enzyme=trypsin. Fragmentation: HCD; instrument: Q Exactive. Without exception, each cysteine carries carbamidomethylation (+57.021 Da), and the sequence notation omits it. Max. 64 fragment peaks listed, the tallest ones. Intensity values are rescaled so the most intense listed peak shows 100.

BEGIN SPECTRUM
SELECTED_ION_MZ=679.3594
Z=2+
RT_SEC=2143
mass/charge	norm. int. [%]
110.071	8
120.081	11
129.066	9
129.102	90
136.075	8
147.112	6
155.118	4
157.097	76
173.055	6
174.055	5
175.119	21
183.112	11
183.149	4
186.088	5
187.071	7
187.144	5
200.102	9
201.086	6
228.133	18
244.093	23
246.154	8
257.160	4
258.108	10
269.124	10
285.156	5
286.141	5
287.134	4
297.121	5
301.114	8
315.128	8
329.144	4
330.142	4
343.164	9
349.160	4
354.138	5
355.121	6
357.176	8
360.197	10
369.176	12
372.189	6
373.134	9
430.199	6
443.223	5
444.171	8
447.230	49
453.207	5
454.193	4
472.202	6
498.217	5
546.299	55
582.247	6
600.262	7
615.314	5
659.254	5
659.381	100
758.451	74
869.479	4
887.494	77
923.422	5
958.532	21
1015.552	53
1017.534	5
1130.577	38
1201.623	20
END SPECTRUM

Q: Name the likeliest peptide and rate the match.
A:
  GVADGAEVLVSNAR (prob. 99%)

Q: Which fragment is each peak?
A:
659.38,y6
129.10,a2
887.49,y8
157.10,b2
758.45,y7
546.30,y5
1015.55,y10
447.23,y4
1130.58,y11
244.09,ADG internal
175.12,y1
958.53,y9
1201.62,y12
228.13,b3
258.11,GAE internal
360.20,y3
343.16,b4
129.07,GA internal
373.13,DGAE internal
357.18,GAEV internal
246.15,y2
315.13,ADGA internal
600.26,b7
187.07,AD internal
430.20,y4-17
173.06,DG internal
582.25,b7-18
372.19,VSNA internal
201.09,AE internal
286.14,VAD internal
453.21,b6-18
186.09,NA internal
869.48,y8-18

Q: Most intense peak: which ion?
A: Peak at m/z 659.381, assigned y6: the last 6 residues (LVSNAR), charge 1+.

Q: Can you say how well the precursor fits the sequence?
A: A theoretical m/z of 679.3571 puts the error at +3.3 ppm.

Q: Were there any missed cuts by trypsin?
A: It has none.

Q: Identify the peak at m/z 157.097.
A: For m/z 157.097, the assignment is b2: the first 2 residues (GV), charge 1+.